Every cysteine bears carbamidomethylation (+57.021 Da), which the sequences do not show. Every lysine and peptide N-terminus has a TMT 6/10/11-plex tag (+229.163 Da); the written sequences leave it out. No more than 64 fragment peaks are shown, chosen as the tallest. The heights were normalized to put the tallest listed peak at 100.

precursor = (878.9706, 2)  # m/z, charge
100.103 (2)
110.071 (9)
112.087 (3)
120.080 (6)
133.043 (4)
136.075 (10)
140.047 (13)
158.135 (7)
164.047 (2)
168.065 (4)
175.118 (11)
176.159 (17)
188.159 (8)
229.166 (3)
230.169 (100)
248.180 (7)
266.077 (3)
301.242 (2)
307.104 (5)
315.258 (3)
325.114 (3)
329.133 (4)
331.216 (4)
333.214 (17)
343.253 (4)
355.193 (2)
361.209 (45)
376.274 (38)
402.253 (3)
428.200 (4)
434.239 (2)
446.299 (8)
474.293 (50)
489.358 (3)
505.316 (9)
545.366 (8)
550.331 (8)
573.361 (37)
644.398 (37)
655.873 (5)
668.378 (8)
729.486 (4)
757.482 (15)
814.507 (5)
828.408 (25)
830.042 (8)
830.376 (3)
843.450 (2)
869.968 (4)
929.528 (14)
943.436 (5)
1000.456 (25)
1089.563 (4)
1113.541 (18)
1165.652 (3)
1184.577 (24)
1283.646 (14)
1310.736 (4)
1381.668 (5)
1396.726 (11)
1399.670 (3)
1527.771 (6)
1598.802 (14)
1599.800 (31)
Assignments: 376.27: y1, 505.32: y2, 668.38: y3, 828.41: y4, 943.44: y5, 1000.46: y6, 1113.54: y7, 1184.58: y8, 1283.65: y9, 1396.73: y10, 361.21: b1, 474.29: b2, 573.36: b3, 644.40: b4, 757.48: b5, 814.51: b6, 929.53: b7, 1089.56: b8, 1381.67: b10, 333.21: a1, 446.30: a2, 545.37: a3, 729.49: a5, 869.97: precursor-H2O++, 133.04: imm. C(cam), 136.08: imm. Y, 230.17: whole tag
Hits: {"MLVALGDCYEK": "high"}
Mods: only the fixed ones; Theoretical neutral mass: 1755.9305 Da; Error: -2.2 ppm; Matched intensity: 71%; Bonds covered: 10 of 10; Precursor neutral mass: 1755.927 Da; Order not fixed by the main ion series: none

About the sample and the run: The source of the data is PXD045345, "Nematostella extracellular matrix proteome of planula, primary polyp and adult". The sample was prepared from Nematostella vectensis. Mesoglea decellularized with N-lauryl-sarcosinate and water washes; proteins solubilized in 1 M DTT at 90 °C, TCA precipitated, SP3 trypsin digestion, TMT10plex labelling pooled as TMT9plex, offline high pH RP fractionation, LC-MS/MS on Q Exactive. Conditions of this sample: material: decellularized mesoglea (extracellular matrix). The enzyme used for digestion was trypsin. Mass spectrometer: Q Exactive.